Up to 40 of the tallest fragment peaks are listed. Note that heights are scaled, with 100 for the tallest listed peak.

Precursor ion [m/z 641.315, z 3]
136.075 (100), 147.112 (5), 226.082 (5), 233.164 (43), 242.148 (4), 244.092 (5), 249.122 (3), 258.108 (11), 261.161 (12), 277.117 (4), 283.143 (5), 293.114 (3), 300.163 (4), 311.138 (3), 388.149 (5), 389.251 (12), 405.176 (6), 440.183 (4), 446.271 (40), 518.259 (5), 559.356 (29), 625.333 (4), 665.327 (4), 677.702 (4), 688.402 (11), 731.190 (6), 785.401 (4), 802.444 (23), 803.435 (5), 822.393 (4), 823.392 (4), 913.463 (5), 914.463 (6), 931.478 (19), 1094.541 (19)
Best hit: FLQEFYYENELGK(gg)K (confident, 99%)
Modified residues: a diglycine remnant of ubiquitin on K13
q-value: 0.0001
Protein match: DNA replication licensing factor MCM7 (Mcm7, Q61881)
Protein positions: 16-29
Neutral mass: 1920.923 Da
Annotated peaks:
m/z 136.08: immonium Y
m/z 147.11: y1
m/z 226.08: int. EN-H2O
m/z 233.16: a2
m/z 242.15: int. LQ
m/z 244.09: int. EN
m/z 249.12: int. EF-CO
m/z 258.11: int. QE
m/z 261.16: b2
m/z 277.12: int. EF
m/z 283.14: int. FY-CO
m/z 293.11: int. YE
m/z 300.16: int. GK(gg)
m/z 311.14: int. FY
m/z 389.25: y2
m/z 405.18: int. QEF
m/z 440.18: int. EFY
m/z 446.27: y3
m/z 518.26: b4
m/z 559.36: y4
m/z 665.33: b5
m/z 688.40: y5
m/z 785.40: y6-NH3
m/z 802.44: y6
m/z 822.39: y12-H2O++
m/z 913.46: y7-H2O
m/z 914.46: y7-NH3
m/z 931.48: y7
m/z 1094.54: y8

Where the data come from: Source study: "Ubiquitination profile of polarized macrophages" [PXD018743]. Biological source: Mus musculus. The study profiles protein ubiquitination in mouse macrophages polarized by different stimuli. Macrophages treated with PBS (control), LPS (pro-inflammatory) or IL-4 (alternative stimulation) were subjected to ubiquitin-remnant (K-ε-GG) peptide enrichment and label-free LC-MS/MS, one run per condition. Urea lysis, DTT reduction, iodoacetamide alkylation, trypsin digestion, C18 desalting, K-ε-GG antibody enrichment (PTMScan); nanoLC on 30 cm C18 column, Q Exactive Plus data-dependent top 10, positive mode. Conditions of this sample: material: macrophages; treatment: vehicle (PBS); extract: K-ε-GG ubiquitin remnant peptide enrichment. The proteins underwent trypsin digestion. Fragmented by HCD.